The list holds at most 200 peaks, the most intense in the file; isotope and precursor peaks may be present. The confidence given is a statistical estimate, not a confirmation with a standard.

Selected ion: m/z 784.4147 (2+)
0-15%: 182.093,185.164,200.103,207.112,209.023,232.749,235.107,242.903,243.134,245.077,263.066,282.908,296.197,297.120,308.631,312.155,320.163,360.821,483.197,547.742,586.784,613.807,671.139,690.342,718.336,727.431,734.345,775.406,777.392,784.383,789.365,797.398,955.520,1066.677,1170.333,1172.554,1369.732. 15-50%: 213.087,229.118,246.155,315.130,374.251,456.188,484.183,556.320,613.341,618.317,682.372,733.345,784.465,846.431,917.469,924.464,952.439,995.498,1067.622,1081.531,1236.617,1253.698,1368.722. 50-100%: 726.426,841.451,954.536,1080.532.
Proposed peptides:
1. QADWIIDLGPGAGVR: confident
Formula: C70H110N20O21 | Calculated mass: 1566.8154 Da | Mass error: -0.4 ppm | Explained intensity: 37% | Taxon: Chlorobaculum tepidum | Precursor neutral mass: 1566.815 Da
Assigned peaks:
m/z 556.32: y6+
m/z 613.34: y7+
m/z 726.43: y8+
m/z 841.45: y9+
m/z 954.54: y10+
m/z 1067.62: y11+
m/z 1253.70: y12+
m/z 1368.72: y13+
m/z 200.10: b2+
m/z 315.13: b3+
m/z 182.09: b2-H2O+
m/z 297.12: b3-H2O+
m/z 483.20: b4-H2O+
m/z 484.18: b4-NH3+
m/z 775.41: precursor-H2O++
m/z 727.43: y8+ isotope
m/z 1369.73: y13+ isotope

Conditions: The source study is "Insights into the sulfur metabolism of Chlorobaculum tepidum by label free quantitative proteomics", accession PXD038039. This sample is of Chlorobaculum tepidum TLS origin. Experimental condition: material: whole cell lysate; time: 40 hours post incubation. Enzyme used for proteolysis: trypsin. Fragmentation technique: HCD.